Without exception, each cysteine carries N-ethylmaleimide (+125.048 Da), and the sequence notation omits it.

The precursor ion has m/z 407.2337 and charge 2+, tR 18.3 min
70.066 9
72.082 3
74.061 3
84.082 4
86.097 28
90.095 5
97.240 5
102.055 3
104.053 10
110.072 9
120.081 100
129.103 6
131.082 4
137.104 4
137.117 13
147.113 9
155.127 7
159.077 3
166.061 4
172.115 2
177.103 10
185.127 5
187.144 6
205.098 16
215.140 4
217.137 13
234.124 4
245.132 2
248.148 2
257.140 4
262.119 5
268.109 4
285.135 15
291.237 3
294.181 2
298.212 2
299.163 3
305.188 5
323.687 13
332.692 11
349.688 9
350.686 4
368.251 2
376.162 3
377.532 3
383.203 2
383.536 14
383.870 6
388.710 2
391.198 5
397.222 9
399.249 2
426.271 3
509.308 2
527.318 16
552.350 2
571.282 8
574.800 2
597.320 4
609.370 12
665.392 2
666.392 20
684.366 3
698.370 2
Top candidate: FGGGGFK[Label:13C(6)15N(2)]K[Label:13C(6)15N(2)] [firm]
PTMs: a heavy SILAC label on K7 and a heavy SILAC label on K8
Chemical formula: C26[13C]12H56N6[15N]4O9
Monoisotopic mass: 812.4516 Da
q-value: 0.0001
From protein: ATP-dependent RNA helicase p62 (Rm62, P19109)
Position in protein: 687-694
Protein's organism: Drosophila melanogaster
Observed mass: 812.453 Da
Order taken from the database: none
Assignments:
155.127: y(1)
291.237: y(2)
552.350: y(5)
609.370: y(6)
305.188: y(6)^2+
666.392: y(7)
205.098: b(2)
262.119: b(3)
376.162: b(5)
137.117: y(1)-18
177.103: a(2)
234.124: a(3)
120.081: Imm-F

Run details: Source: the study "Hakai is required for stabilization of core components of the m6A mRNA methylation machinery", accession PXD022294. The sample material stems from Drosophila melanogaster. Sample details: strain: S2R+; material: cells; silac mix: Hakai knockdown (heavy) vs lacZ control knockdown (light), forward. Enzyme: trypsin. Instrument and fragmentation method: Q Exactive Plus, HCD.